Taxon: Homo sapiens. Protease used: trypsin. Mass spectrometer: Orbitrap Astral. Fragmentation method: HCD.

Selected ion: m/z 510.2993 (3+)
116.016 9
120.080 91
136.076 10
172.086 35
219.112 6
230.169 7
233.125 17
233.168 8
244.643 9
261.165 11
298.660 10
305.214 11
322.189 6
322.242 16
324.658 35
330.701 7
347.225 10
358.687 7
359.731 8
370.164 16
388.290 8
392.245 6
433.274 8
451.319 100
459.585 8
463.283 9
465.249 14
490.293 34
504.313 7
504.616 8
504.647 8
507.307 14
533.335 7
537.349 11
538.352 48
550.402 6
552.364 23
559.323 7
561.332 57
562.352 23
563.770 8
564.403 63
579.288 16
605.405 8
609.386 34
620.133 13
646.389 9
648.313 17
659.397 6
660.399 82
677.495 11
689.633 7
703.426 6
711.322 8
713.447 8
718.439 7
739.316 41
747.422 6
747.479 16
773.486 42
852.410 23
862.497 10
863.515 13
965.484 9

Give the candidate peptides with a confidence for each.
(tmtpro)-C(cam)NC(cam)LLLK(tmtpro) [very strong, 99%]

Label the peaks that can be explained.
305.214 = tag ion, 451.319 = y1, 465.249 = b1, 564.403 = y2, 579.288 = b2, 677.495 = y3, 711.322 = a3, 739.316 = b3, 852.410 = b4, 965.484 = b5